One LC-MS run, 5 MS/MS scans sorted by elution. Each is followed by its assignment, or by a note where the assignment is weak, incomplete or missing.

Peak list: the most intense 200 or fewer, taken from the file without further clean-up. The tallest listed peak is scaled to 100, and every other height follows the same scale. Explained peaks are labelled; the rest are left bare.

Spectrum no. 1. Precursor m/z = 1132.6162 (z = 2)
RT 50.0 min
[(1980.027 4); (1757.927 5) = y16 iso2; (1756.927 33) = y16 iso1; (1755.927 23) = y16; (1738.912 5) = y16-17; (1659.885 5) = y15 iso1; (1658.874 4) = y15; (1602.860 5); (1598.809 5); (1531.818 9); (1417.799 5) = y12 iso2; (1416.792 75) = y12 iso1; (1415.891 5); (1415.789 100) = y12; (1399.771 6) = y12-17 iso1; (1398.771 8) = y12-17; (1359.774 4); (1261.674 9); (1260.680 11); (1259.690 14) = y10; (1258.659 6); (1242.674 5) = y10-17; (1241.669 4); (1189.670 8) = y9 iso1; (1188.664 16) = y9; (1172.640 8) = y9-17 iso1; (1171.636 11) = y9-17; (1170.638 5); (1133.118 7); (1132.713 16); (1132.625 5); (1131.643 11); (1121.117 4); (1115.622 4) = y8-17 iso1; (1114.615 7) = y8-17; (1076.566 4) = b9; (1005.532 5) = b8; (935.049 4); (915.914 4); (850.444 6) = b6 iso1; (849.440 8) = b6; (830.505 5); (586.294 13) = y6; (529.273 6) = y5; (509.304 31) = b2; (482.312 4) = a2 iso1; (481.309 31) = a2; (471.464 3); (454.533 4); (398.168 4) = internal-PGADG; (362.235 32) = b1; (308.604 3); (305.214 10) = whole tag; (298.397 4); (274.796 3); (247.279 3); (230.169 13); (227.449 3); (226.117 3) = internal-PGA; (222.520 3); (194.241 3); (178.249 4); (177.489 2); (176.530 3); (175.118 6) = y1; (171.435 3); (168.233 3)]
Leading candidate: [+304.2071]-GFPGADGVAGP[+15.9949]K[+304.2071]GPAGER [75%]

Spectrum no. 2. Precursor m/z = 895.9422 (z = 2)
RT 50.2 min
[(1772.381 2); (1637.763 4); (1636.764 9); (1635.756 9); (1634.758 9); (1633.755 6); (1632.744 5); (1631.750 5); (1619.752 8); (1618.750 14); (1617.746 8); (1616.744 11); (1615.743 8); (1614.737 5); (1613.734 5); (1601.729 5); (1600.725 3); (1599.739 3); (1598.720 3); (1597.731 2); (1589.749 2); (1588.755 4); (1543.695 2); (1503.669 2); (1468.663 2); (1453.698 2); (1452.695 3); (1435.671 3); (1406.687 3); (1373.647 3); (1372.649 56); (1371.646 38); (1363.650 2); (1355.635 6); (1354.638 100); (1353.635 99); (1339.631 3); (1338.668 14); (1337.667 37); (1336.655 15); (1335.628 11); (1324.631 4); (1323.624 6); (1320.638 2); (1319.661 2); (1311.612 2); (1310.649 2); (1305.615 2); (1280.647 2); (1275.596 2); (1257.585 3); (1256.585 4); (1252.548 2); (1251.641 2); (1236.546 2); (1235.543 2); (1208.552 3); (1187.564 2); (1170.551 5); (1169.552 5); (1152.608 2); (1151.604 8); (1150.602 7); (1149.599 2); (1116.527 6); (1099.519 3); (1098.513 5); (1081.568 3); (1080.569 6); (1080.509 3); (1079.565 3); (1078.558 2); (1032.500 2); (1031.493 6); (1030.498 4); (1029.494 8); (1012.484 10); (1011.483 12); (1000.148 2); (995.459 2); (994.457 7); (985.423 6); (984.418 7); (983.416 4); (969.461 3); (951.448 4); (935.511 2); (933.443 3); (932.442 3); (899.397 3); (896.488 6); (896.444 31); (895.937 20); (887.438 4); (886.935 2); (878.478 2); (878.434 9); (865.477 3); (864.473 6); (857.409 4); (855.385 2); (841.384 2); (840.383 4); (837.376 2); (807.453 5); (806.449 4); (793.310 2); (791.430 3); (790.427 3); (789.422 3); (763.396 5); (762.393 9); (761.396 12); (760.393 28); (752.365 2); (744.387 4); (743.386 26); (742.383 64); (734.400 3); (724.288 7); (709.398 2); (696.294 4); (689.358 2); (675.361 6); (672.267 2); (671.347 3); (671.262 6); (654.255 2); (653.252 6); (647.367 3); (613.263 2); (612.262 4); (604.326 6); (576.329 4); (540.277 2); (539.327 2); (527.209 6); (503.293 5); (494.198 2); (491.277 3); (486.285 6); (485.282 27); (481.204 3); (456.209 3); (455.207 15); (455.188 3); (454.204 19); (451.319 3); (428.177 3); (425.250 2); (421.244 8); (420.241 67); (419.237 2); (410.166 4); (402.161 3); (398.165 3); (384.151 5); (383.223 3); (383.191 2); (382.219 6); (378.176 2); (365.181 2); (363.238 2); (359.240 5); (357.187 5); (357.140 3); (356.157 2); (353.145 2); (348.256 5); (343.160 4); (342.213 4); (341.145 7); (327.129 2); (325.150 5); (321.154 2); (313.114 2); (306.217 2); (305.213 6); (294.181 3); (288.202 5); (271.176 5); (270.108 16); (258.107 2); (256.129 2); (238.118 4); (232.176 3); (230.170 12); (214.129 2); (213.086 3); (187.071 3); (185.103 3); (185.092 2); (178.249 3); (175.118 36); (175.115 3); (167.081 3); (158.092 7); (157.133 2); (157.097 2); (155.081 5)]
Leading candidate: no peptide assigned

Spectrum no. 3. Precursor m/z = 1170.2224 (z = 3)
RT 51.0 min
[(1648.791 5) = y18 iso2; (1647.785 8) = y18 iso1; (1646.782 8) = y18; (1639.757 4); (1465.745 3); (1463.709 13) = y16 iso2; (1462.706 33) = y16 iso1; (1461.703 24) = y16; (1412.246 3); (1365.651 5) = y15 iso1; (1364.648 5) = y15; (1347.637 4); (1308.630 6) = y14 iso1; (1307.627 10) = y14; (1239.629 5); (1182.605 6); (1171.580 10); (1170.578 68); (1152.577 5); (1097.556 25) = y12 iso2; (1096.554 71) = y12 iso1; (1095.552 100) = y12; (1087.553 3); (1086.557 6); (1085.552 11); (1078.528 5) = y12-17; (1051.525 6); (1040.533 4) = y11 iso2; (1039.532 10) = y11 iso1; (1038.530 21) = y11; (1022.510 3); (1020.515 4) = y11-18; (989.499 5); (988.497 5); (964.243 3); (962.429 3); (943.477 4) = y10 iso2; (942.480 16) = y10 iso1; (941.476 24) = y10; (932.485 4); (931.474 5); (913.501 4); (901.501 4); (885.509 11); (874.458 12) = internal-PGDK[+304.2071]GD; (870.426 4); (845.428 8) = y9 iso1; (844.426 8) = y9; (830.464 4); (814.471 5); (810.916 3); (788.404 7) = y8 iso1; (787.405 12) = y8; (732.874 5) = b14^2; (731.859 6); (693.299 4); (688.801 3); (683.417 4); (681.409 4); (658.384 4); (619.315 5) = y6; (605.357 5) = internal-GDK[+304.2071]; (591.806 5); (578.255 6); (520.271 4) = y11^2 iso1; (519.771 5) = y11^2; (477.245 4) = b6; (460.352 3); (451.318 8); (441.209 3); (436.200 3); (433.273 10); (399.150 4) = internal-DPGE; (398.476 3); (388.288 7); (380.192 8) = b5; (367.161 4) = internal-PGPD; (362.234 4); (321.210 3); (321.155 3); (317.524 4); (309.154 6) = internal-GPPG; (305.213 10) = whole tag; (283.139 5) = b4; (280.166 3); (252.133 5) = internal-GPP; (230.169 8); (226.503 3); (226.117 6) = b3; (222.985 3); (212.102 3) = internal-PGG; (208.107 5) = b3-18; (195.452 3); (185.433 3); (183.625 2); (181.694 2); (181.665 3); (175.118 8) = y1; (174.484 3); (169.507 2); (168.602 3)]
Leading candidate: GPAGPPGGPGDK[+304.2071]GDPGEDGQPGPDGPPGPAGTTGQR [90%]

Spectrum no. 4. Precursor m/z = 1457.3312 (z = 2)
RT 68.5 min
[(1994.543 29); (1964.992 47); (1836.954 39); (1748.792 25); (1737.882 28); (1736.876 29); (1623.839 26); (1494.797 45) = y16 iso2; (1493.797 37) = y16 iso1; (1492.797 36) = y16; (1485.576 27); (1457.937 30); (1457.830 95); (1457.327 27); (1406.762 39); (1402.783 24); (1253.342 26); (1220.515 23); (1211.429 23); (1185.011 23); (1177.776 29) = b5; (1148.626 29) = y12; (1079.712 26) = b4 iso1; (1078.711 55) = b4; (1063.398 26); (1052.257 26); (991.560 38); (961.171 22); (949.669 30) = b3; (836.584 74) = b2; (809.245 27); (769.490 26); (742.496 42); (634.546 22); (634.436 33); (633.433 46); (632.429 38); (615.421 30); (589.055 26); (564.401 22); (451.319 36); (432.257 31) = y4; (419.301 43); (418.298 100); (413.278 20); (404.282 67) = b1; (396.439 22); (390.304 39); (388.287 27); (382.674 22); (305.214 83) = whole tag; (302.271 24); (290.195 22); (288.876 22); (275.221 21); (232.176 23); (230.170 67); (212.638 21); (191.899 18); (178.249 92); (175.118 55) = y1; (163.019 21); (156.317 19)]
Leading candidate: [+304.2071]-VK[+304.2071]IEVNESGTVASSSTAVIVSAR isolated at M+1 [90%]

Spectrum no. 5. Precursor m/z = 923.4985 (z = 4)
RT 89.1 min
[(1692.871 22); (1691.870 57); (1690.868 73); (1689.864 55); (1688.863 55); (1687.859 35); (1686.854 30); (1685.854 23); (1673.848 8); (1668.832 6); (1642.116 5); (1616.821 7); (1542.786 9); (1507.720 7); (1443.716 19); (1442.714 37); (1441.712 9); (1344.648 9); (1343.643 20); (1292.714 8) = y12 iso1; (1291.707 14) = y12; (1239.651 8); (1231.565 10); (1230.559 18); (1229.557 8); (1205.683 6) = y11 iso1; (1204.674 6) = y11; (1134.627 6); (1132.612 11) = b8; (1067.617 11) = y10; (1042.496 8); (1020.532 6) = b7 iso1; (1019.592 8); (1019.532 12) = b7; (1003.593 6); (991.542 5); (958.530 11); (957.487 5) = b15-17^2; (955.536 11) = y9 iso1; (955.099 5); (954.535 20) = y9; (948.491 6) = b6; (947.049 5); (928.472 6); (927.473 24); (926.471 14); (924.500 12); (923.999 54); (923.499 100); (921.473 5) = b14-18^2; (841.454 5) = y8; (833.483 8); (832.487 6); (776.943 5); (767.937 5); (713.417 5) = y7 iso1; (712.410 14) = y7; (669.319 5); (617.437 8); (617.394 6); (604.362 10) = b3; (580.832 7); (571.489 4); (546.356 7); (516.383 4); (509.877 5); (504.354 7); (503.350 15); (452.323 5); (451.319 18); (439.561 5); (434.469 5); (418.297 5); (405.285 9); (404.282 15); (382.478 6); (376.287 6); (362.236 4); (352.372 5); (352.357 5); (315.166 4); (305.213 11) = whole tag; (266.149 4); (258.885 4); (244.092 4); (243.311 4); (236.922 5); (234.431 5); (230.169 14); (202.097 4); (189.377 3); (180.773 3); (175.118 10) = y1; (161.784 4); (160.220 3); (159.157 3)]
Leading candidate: [+304.2071]-EGISQEALHTQM[+15.9949]LTAVQEISHLIEPLANAAR [60%]; or [+304.2071]-EGISQEALH[+15.9949]TQMLTAVQEISHLIEPLANAAR [30%]
Too few site-determining ions to place the modification firmly.

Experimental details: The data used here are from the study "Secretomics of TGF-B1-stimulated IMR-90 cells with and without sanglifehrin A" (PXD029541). The sample was prepared from Homo sapiens. The sample: strain: IMR-90; material: lung fibroblast culture supernatant (secretome); method: TMT multiplexed, Orbitrap Fusion Lumos; extract: tryptic peptides. Cleavage enzyme: trypsin.